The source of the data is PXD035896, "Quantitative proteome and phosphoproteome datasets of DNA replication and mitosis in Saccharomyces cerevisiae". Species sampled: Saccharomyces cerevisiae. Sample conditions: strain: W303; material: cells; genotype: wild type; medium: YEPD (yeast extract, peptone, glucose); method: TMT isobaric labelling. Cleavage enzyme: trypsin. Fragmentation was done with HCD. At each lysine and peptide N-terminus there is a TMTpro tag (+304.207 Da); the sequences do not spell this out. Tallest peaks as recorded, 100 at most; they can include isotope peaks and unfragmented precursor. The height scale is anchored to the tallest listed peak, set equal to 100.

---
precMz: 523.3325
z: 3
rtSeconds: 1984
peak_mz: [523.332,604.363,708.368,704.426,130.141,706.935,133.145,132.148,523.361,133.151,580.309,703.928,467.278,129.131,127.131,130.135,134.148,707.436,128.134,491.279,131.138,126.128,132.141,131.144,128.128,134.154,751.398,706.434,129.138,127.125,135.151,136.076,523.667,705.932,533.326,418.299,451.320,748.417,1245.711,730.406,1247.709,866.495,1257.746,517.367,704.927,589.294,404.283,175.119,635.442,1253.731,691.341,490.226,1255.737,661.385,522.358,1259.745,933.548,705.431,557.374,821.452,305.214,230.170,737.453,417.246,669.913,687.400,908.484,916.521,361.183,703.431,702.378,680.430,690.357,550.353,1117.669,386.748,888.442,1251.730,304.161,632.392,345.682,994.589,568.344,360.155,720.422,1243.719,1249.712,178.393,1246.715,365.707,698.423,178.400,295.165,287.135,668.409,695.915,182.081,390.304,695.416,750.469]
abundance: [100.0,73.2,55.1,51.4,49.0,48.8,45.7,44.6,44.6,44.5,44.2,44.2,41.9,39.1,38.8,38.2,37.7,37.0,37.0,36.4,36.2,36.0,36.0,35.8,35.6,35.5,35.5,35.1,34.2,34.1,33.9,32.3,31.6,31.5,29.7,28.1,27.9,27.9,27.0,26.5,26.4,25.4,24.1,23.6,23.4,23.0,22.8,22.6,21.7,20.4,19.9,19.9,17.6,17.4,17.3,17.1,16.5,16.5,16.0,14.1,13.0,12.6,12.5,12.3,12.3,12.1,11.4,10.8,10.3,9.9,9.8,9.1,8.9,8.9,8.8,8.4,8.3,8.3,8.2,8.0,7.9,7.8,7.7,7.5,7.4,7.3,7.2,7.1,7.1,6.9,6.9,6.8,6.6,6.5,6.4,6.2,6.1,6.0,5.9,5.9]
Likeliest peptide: IRPFDIAK
Confidence: 90%
Mods: only the fixed ones
Elemental formula: C61[13C]14H124N14[15N]4O17
Monoisotopic mass: 1566.9743 Da
Protein: Mitochondrial import inner membrane translocase subunit TIM54 (TIM54, P47045)
Order not shown by the fragments: P3-F4, I6-A7
Labelled peaks: 523.332 [precursor+++] | 130.141 [tag reporter] | 133.145 [tag reporter] | 132.148 [tag reporter] | 133.151 [tag reporter] | 467.278 [b5++] | 129.131 [tag reporter] | 127.131 [tag reporter] | 130.135 [tag reporter] | 134.148 [tag reporter] | 128.134 [tag reporter] | 131.138 [tag reporter] | 126.128 [tag reporter] | 132.141 [tag reporter] | 131.144 [tag reporter] | 128.128 [tag reporter] | 134.154 [tag reporter] | 129.138 [tag reporter] | 127.125 [tag reporter] | 135.151 [tag reporter] | 523.667 [precursor+++ M+1] | 418.299 [b1+] | 451.320 [y1+] | 635.442 [y3+] | 933.548 [b5+] | 557.374 [b2-NH3+] | 305.214 [intact tag] | 916.521 [b5-NH3+] | 1117.669 [b7+] | 994.589 [y6+] | 390.304 [a1+] | 750.469 [y4+]